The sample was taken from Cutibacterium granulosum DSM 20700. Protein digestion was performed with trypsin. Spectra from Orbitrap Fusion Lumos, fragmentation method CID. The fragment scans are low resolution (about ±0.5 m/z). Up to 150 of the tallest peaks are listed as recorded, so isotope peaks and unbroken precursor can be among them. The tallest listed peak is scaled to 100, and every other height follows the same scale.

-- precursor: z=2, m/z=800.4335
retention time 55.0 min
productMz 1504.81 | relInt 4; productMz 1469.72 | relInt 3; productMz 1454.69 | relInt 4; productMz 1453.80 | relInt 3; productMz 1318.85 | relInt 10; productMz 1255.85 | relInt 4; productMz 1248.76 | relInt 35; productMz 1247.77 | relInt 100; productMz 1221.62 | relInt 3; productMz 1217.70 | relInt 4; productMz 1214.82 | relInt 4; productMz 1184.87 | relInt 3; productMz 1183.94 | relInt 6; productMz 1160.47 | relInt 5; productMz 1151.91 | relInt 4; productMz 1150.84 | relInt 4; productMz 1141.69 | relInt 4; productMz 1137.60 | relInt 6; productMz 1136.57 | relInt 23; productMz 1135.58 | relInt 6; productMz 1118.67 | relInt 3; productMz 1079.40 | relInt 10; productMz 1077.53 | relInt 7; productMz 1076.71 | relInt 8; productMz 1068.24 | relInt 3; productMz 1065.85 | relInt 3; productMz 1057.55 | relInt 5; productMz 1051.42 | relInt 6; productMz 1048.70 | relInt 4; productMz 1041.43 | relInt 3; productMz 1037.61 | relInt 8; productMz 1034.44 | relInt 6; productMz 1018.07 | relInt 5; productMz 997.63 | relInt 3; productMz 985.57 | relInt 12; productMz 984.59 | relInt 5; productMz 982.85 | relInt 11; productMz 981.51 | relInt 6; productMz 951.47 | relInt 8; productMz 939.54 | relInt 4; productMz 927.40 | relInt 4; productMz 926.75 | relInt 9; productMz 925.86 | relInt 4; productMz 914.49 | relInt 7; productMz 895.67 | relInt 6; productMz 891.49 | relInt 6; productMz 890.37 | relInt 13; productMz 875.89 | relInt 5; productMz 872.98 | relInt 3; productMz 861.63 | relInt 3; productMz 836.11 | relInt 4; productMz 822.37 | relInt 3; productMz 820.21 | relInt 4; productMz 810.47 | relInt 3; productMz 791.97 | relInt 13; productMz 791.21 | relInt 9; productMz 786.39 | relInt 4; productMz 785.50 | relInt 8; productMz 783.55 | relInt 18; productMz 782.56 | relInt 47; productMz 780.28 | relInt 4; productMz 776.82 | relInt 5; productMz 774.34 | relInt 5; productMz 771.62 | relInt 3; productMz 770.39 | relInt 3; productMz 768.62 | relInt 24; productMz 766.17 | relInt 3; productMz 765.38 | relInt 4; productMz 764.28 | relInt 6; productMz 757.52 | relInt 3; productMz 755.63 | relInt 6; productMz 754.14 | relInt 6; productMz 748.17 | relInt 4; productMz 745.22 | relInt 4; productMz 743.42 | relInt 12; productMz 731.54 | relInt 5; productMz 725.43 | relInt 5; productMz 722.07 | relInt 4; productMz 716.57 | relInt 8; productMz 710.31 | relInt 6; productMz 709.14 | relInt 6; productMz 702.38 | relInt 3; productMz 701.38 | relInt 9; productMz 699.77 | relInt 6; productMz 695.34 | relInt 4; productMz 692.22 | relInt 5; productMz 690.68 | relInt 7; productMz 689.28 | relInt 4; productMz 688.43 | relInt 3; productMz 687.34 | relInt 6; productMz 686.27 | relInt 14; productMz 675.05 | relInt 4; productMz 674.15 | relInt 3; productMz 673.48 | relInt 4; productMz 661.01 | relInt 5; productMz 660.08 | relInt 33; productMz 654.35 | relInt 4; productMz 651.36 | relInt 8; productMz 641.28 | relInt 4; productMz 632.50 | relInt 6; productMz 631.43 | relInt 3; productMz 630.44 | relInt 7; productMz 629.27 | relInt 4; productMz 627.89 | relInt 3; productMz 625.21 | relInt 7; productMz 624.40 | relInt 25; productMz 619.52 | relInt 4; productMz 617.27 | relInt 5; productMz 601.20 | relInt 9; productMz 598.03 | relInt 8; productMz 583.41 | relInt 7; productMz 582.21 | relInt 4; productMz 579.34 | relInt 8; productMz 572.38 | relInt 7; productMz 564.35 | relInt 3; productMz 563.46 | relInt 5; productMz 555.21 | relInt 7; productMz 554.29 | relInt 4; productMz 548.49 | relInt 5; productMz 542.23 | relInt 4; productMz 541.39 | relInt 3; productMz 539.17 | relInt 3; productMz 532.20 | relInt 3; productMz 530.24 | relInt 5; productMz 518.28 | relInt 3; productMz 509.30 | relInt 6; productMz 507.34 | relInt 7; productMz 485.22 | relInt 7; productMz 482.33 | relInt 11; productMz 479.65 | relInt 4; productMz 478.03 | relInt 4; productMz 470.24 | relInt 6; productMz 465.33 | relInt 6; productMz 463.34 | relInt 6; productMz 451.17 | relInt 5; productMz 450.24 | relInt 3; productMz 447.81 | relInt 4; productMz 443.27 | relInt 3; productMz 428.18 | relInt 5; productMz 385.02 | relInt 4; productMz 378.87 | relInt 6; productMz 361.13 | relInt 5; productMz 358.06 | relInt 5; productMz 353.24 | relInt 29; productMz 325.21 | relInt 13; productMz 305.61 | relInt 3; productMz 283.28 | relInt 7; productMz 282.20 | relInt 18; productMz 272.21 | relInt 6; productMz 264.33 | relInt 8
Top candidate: APLAPIM(+15.99)FGGGSGPALK
Confidence in the match: very strong, 99%
Also possible: none close
Mods: oxidation on M7; Theoretical neutral mass: 1598.8490 Da; Mass error: +2.1 ppm; Explained intensity: 34%; Backbone bonds with an ion: 12 of 16; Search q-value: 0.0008; Organism: Cutibacterium granulosum
Matched peaks: 1247.77 y13+, 1248.76 y13+ isotope, 660.08 y14++, 353.24 b4+, 624.40 y13++, 282.20 b3+, 686.27 y8+, 890.37 y10+, 325.21 a4+, 743.42 y9+, 1318.85 y14+, 791.21 parent-H2O++, 1037.61 y11+, 264.33 b3-H2O+, 914.49 b9+, 485.22 y5+, 572.38 y6+, 687.34 y8+ isotope, 891.49 y10+ isotope, 428.18 y4+, 725.43 y9-H2O+, 563.46 b6+, 629.27 y7+, 1453.80 b16+, 450.24 b5+